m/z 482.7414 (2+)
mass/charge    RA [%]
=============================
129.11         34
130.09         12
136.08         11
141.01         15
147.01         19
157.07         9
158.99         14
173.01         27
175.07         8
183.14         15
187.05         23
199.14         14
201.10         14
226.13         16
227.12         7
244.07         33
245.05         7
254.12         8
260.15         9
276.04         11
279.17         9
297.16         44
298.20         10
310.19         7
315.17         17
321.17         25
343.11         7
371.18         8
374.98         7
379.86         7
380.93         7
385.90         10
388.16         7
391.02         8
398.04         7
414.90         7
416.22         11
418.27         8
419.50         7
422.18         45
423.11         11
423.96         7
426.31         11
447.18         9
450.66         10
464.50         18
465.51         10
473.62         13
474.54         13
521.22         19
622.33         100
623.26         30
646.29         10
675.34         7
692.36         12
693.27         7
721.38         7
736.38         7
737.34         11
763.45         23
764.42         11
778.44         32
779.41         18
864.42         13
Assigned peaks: 129.11 y1-H2O; 147.01 y1; 158.99 a2; 187.05 b2; 226.13 b3-H2O; 244.07 b3; 315.17 a4; 321.17 y2; 343.11 b4; 416.22 a5; 422.18 y3; 423.11 y3 isotope; 447.18 y8 2+; 473.62 precursor-H2O 2+; 521.22 y4; 622.33 y5; 623.26 y5 isotope; 721.38 y6; 778.44 y7; 779.41 y7 isotope
Top candidate: ADGVTVTC(pam)K (prob. 90%)
Molecular formula: C39H69N11O15S | Monoisotopic mass: 963.4695 Da | Mass error: -1.3 ppm | Explained intensity: 50% | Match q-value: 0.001 | Source protein: Nectin-2 (NECTIN2, Q92692) | Residues: 231-239 | Organism: Homo sapiens | Order taken from the database: none

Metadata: Species of origin: Homo sapiens. Sample details: strain: HEK293T; material: cells; treatment: biotin; extract: streptavidin pull-down of biotinylated proteins. The protease used was trypsin. Instrument: Orbitrap Fusion (fragmentation by HCD). Expect fragment mass errors of up to 0.5 m/z.